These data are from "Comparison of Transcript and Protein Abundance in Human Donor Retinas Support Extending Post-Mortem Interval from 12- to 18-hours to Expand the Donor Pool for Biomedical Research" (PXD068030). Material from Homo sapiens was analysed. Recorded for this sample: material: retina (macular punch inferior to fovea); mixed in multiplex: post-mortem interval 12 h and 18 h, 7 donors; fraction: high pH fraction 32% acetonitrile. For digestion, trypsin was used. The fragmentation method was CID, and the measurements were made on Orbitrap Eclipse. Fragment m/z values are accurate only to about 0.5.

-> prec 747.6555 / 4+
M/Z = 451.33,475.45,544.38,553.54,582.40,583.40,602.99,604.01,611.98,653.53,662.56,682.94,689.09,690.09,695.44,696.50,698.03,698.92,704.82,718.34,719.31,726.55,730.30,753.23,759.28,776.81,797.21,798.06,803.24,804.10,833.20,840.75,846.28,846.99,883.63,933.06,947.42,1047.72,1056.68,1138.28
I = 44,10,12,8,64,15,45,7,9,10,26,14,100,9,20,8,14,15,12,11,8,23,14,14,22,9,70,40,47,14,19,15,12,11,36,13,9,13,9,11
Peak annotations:
- 451.33: y1 +K(+304.21)
- 582.40: y2 +M
- 695.44: y3 +I
- 682.94: y8++
- 797.21: y11++ +GTA
- 833.20: y12++ +A
- 883.63: y13++ +T
- 933.06: y14++ +V
- 698.03: b11++
- 726.55: b12++ +G
- 776.81: b13++ +T
- 689.09: b11-H2O++
- 1056.68: b18-H2O++
- 1138.28: b19-H2O++
- 583.40: y2 M+1
- 696.50: y3 M+1
Proposed sequence: (+304.21)-SMVILTSSVTAGTAEEFTYIMK(+304.21)
Chance of being right: 0.90
Mods: a TMTpro tag on the N-terminus and a TMTpro tag on K22
Mass error: +1.2 ppm
Bonds covered: 10 of 21
Protein match: Retinol-binding protein 3 (RBP3, P10745)
Location: 1138-1159
Protein's organism: Homo sapiens
Order not shown by the fragments: S1-S8, E15-Y19